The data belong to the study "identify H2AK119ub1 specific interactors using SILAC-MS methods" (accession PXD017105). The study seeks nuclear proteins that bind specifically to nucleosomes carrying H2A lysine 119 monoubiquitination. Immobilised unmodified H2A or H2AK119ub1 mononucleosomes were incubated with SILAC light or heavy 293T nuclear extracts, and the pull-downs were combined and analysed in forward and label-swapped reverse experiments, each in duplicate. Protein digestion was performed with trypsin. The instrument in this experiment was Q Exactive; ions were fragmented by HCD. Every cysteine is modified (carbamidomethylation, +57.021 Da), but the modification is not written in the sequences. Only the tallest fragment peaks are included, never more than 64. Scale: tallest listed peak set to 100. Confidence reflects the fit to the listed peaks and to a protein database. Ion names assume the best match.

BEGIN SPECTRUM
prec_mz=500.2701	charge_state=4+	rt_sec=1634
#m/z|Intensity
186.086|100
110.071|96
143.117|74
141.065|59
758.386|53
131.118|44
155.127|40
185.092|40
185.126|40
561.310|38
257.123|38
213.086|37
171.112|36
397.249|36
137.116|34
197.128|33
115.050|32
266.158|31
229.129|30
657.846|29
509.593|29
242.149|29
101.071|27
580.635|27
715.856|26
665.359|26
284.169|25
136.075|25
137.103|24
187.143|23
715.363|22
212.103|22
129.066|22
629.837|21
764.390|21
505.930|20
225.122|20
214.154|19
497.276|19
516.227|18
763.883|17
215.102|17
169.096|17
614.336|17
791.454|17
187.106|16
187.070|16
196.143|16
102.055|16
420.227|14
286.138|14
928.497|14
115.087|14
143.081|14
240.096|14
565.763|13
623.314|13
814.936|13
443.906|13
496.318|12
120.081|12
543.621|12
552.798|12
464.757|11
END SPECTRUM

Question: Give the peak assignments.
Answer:
110.07,immonium H
758.39,y13²⁺
185.13,y1
561.31,y9²⁺
397.25,y6²⁺
242.15,b2
101.07,immonium Q
665.36,y11²⁺
629.84,y10²⁺
505.93,y13³⁺
225.12,b2-NH3
214.15,a2
497.28,y8²⁺
102.06,immonium E
420.23,y10³⁺
814.94,y14²⁺
443.91,y11³⁺
543.62,y14³⁺
552.80,y9-NH3²⁺

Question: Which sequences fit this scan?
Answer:
#1 LQQLGEAHQAETEVLR(+10)R(+10) (prob. 99%)

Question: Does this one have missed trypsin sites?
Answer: No missed sites.